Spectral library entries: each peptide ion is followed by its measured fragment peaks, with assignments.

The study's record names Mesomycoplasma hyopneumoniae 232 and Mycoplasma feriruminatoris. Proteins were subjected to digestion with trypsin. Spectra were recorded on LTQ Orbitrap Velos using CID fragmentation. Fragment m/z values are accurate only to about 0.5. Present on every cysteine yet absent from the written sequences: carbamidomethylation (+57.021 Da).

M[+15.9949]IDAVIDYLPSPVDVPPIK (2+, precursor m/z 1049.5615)
326.14	10	?
436.28	10	y4-H2O
447.21	13	b4
454.30	100	y4
455.35	26	y4 M+1
518.30	10	a5
546.31	15	b5
553.43	30	y5
554.47	8	y5 M+1
652.34	8	?
659.42	13	b6
709.47	12	?
767.43	9	y7
774.42	8	b7
804.45	8	?
822.57	13	?
824.41	12	?
864.63	23	y8
865.61	12	y8 M+1
873.54	10	?
892.48	9	?
919.44	24	b8-H2O
920.50	11	b8-H2O M+1
937.52	62	b8
938.52	21	b8 M+1
951.62	24	y9
961.64	10	?
986.54	14	?
1161.74	64	y11
1162.82	36	y11 M+1
1324.80	29	y12
1325.82	12	y12 M+1
1439.94	42	y13
1440.78	22	y13 M+1
1552.96	39	y14
1554.04	21	y14 M+1
1644.83	39	b15
1645.95	41	b15 M+1
1646.97	11	?
1651.96	9	y15
How sure: 98%

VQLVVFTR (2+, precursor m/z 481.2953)
194.01	3	?
210.99	10	b2-NH3
228.03	38	b2
229.06	4	?
276.21	3	y2
324.21	3	b3-NH3
341.17	23	b3
342.20	4	?
368.18	3	?
377.67	10	?
401.28	4	?
412.28	5	a4
413.19	3	?
423.08	29	y3
424.17	4	y3 M+1
427.29	4	?
431.63	5	?
440.17	15	b4
441.24	3	b4 M+1
442.35	3	?
443.39	3	?
454.25	3	?
500.25	2	?
501.39	3	?
522.27	43	y4
523.32	8	y4 M+1
539.41	7	b5
540.60	5	?
573.52	3	?
587.36	9	?
588.40	3	?
617.26	3	?
621.34	55	y5
622.32	11	y5 M+1
683.30	2	?
686.40	5	b6
734.42	100	y6
735.39	36	y6 M+1
754.35	3	?
845.45	6	y7-NH3
How sure: 99%

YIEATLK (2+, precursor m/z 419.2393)
136.00	8	?
204.19	1	?
241.05	1	?
249.11	50	a2
250.12	4	?
277.08	18	b2
278.14	1	?
361.23	2	y3
370.99	2	?
375.39	1	?
381.40	1	?
382.68	2	?
386.52	1	?
387.51	1	?
388.39	1	?
392.41	1	?
424.77	2	?
432.27	6	y4
467.08	2	?
473.01	5	?
498.48	3	?
505.40	2	?
513.31	2	?
543.26	6	y5-H2O
553.00	2	?
561.31	100	y5
562.29	13	y5 M+1
674.39	8	y6
675.46	1	y6 M+1
How sure: 99%

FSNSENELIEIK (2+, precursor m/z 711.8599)
260.14	22	y2
371.16	60	y3-H2O
389.19	58	y3
502.27	62	y4
503.30	11	y4 M+1
528.95	22	y9-H2O²⁺
547.27	11	b5-H2O
564.38	11	?
565.16	11	b5
577.34	12	?
586.01	41	?
594.64	17	?
615.44	49	y5
616.40	11	y5 M+1
629.43	20	y11-H2O²⁺
679.29	11	b6
744.42	28	y6
745.44	11	y6 M+1
791.39	13	?
858.49	100	y7
859.45	44	y7 M+1
887.37	12	?
904.26	20	b8-NH3
921.39	12	b8
987.49	55	y8
988.50	20	y8 M+1
999.48	11	?
1017.42	30	b9-NH3
1034.51	27	b9
1056.52	11	y9-H2O
1074.53	50	y9
1075.54	26	y9 M+1
1146.53	11	b10-NH3
1163.53	15	b10
1188.56	40	y10
1189.65	21	y10 M+1
1258.61	11	b11-H2O or y11-NH3
1276.59	18	b11
1277.55	11	b11 M+1
1286.70	11	?
How sure: 99%